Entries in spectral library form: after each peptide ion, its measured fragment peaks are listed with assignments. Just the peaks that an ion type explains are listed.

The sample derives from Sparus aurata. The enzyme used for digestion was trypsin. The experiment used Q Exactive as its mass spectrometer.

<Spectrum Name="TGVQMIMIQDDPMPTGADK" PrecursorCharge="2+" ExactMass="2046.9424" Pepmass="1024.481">
<peak_mz>147.112 159.075 187.070 228.133 258.144 260.106 262.138 285.154 328.113 386.202 442.193 517.241 588.297 630.326 761.368 816.388 931.416 1046.432 1157.477 1174.502 1287.588 1418.621 1531.716</peak_mz>
<relInt>21.33 11.58 9.34 19.49 23.83 9.94 14.37 14.87 16.65 16.24 16.46 44.63 100.00 28.15 14.84 92.77 16.96 15.43 25.24 12.81 25.49 64.99 23.96</relInt>
<ion>"y1" "b2" "int AD" "int VQ" "b3" "int QM" "y2" "int GVQ" "int DDP" "b4" "int PTGAD" "b5" "y6" "b6" "b7" "y8" "y9" "y10" "y11-NH3" "y11" "y12" "y13" "y14"</ion>
</Spectrum>
Certainty: 99%